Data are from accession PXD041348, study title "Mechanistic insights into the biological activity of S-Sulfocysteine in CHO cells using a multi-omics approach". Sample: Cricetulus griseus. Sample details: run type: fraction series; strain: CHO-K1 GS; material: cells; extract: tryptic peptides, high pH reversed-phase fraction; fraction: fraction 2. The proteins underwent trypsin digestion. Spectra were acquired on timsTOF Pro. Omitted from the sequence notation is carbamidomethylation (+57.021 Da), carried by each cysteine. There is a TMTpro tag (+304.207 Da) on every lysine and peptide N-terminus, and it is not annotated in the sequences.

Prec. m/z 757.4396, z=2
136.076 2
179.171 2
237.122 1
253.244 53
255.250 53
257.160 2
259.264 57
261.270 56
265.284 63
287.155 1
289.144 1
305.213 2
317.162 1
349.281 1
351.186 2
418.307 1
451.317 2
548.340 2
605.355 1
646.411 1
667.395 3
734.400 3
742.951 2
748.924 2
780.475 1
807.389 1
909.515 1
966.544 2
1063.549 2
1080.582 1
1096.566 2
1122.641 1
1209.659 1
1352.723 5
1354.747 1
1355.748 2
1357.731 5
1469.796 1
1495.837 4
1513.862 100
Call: SGVGEISEK
Conf.: 0.90
Lower-ranked matches: none
Chemical formula: C53[13C]14H114N12[15N]4O22
Theoretical neutral mass: 1512.8645 Da
Explained intensity: 27%
Observed mass: 1512.865 Da
Order taken from the database: G2-V3, S7-E8
Peak identities: 305.21 = intact tag | 451.32 = y1 | 548.34 = b3 | 605.36 = b4 | 667.40 = y3 | 734.40 = b5 | 748.92 = p-NH3++ | 780.48 = y4 | 909.52 = y5 | 966.54 = y6 | 1063.55 = b8 | 1122.64 = y8 | 1513.86 = p